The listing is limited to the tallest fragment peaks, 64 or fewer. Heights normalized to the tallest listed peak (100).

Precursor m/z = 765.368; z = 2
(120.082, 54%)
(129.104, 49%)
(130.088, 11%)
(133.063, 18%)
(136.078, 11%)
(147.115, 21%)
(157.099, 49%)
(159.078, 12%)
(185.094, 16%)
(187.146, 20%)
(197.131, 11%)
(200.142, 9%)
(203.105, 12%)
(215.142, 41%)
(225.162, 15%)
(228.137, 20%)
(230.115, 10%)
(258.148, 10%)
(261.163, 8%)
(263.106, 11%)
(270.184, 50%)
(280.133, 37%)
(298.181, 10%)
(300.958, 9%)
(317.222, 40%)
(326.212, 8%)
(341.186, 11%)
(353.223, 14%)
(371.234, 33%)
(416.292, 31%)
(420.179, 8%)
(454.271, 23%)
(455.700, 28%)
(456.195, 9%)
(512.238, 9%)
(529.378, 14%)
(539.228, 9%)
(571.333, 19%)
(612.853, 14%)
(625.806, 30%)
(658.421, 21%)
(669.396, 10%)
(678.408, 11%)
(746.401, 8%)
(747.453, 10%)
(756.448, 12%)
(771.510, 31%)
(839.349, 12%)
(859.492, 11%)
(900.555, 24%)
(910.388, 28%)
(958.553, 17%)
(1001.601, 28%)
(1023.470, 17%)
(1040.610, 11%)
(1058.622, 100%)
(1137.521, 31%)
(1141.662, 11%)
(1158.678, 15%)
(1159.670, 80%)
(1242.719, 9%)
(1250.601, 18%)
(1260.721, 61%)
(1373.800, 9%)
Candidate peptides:
1. HGQSEWNALNLFN	near certain, 99%
PTMs: none; Elemental formula: C68H96N20O21; Bonds covered: 7 of 12; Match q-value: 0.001; Measured neutral mass: 1528.721 Da
Fragment annotation:
(120.082, 54%) [imm. F]
(129.104, 49%) [?]
(130.088, 11%) [?]
(133.063, 18%) [y1]
(136.078, 11%) [?]
(147.115, 21%) [?]
(157.099, 49%) [?]
(159.078, 12%) [?]
(185.094, 16%) [?]
(187.146, 20%) [?]
(197.131, 11%) [?]
(200.142, 9%) [?]
(203.105, 12%) [?]
(215.142, 41%) [?]
(225.162, 15%) [?]
(228.137, 20%) [?]
(230.115, 10%) [?]
(258.148, 10%) [?]
(261.163, 8%) [?]
(263.106, 11%) [y2-NH3]
(270.184, 50%) [?]
(280.133, 37%) [y2]
(298.181, 10%) [?]
(300.958, 9%) [?]
(317.222, 40%) [?]
(326.212, 8%) [?]
(341.186, 11%) [?]
(353.223, 14%) [?]
(371.234, 33%) [?]
(416.292, 31%) [?]
(420.179, 8%) [b7 2+]
(454.271, 23%) [?]
(455.700, 28%) [b8 2+]
(456.195, 9%) [?]
(512.238, 9%) [b9 2+]
(529.378, 14%) [?]
(539.228, 9%) [b5]
(571.333, 19%) [?]
(612.853, 14%) [?]
(625.806, 30%) [b11 2+]
(658.421, 21%) [?]
(669.396, 10%) [?]
(678.408, 11%) [?]
(746.401, 8%) [?]
(747.453, 10%) [?]
(756.448, 12%) [?]
(771.510, 31%) [?]
(839.349, 12%) [b7]
(859.492, 11%) [?]
(900.555, 24%) [?]
(910.388, 28%) [b8]
(958.553, 17%) [?]
(1001.601, 28%) [?]
(1023.470, 17%) [b9]
(1040.610, 11%) [?]
(1058.622, 100%) [?]
(1137.521, 31%) [b10]
(1141.662, 11%) [?]
(1158.678, 15%) [?]
(1159.670, 80%) [?]
(1242.719, 9%) [?]
(1250.601, 18%) [b11]
(1260.721, 61%) [?]
(1373.800, 9%) [?]

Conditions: The sample: material: bacterial cells; medium: meat simulation medium; time: exponential growth phase. Proteins were digested with trypsin. Acquired on Q Exactive HF-X with HCD.